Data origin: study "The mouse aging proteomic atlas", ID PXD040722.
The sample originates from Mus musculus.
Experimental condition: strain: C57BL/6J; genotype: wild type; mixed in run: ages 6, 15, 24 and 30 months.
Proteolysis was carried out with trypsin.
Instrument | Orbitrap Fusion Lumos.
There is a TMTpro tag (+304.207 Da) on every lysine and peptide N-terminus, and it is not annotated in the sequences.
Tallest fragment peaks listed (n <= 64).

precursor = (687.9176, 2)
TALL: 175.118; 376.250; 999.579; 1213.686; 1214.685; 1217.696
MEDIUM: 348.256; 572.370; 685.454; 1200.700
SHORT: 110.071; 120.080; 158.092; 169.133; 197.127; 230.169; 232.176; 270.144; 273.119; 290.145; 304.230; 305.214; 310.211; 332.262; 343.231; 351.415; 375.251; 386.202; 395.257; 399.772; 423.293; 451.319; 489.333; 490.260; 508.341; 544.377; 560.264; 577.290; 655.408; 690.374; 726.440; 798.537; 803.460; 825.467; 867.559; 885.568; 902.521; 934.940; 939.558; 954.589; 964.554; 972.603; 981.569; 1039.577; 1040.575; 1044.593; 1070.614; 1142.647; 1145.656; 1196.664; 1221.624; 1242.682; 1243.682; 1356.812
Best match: APVLLSSLDR, probability 0.99
Elemental formula: C55[13C]7H108N14[15N]2O18; Theoretical neutral mass: 1373.8203 Da; Precursor mass error: +0.2 ppm; Explained intensity: 53%; Cleavages seen: 9 of 9; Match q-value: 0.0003; Observed mass: 1373.821 Da
Identified fragments:
mz,ion
158.092,y1-NH3
169.133,int(PV-CO)
175.118,y1
197.127,int(PV)
273.119,y2-NH3
290.145,y2
305.214,whole tag
310.211,int(PVL)
348.256,a1
376.250,b1
386.202,y3-NH3
423.293,int(PVLL)
490.260,y4
544.377,a3
560.264,y5-NH3
572.370,b3
577.290,y5
685.454,b4
690.374,y6
798.537,b5
803.460,y7
867.559,b6-H2O
885.568,b6
902.521,y8
954.589,b7-H2O
972.603,b7
981.569,y9-H2O
999.579,y9
1200.700,b9